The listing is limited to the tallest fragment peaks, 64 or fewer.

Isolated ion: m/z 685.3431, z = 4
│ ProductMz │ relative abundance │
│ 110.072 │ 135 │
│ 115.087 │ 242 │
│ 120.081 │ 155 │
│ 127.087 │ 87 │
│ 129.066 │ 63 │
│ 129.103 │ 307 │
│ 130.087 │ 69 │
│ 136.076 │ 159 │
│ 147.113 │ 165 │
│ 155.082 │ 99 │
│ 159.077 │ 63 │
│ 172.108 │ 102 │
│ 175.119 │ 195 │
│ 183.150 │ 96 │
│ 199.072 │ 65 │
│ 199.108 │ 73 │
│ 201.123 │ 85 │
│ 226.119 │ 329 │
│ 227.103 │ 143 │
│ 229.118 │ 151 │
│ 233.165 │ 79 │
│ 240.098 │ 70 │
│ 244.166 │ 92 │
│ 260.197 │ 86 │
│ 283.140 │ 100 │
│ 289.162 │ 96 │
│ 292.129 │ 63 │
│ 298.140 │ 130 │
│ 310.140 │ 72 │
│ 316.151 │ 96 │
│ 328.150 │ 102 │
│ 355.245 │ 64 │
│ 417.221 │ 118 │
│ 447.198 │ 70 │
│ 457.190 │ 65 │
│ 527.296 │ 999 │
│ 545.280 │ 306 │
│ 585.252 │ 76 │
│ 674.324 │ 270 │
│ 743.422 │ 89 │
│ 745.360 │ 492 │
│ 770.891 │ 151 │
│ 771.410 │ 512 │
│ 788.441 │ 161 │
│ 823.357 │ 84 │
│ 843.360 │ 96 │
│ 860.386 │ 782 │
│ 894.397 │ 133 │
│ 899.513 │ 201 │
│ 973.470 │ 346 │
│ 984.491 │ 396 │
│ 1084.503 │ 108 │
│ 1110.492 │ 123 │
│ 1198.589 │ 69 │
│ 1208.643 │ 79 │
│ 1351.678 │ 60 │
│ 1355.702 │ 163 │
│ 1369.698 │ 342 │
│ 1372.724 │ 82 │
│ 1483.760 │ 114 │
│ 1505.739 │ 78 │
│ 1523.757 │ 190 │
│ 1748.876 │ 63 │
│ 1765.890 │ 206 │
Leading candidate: RVVGDPFKPETEQGPQIDAEQQNR
ID confidence: very strong
Modifications: none
Formula: C116H184N36O41
Calculated mass: 2737.3420 Da
Mass error: +0.5 ppm
Explained intensity: 67%
Backbone bonds with an ion: 15 of 23
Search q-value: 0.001
Protein match: Aldehyde dehydrogenase, mitochondrial (LOC118273932, A0A2H1VQY3)
Position in protein: 338-361
Species: Spodoptera frugiperda
Precursor neutral mass: 2737.343 Da
Residues the ladder does not order: R1-V3, G4-D5, P6-F7, P9-E12, P15-Q16
Interpreted peaks: 120.081 -> b2-NH3++, 127.087 -> GP-CO internal, 155.082 -> GP internal, 175.119 -> y1+, 199.108 -> PE-CO internal, 201.123 -> ID-CO internal, 226.119 -> PQ internal, 227.103 -> PE internal, 229.118 -> ID internal, 283.140 -> QGP internal, 289.162 -> y2+, 310.140 -> PET-H2O internal, 328.150 -> PET internal, 355.245 -> b3+, 417.221 -> y3+, 457.190 -> PETE internal, 527.296 -> b5+, 545.280 -> y4+, 585.252 -> PETEQ internal, 674.324 -> y5+, 743.422 -> a7+, 745.360 -> y6+, 770.891 -> b14++, 771.410 -> b7+, 843.360 -> y7-NH3+, 860.386 -> y7+, 899.513 -> b8+, 973.470 -> y8+, 1084.503 -> y9-NH3+, 1198.589 -> y10+, 1208.643 -> b11-H2O+, 1355.702 -> b12+, 1483.760 -> b13+, 1523.757 -> b14-NH3+, 1748.876 -> b16-NH3+, 1765.890 -> b16+

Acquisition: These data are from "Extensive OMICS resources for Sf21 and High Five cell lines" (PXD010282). Organisms in this study: Spodoptera frugiperda and Trichoplusia ni. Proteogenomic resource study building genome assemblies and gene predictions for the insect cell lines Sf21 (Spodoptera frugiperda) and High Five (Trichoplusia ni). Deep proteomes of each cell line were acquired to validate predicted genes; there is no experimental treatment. Sample conditions: strain: Sf21; material: cells; extract: tryptic peptides, high pH reversed-phase prefractionated; method: MaxQuant Andromeda peak list, HCD FTMS. Enzyme: trypsin. Fragment peaks have been charge-reduced to 1+ wherever their charge could be determined.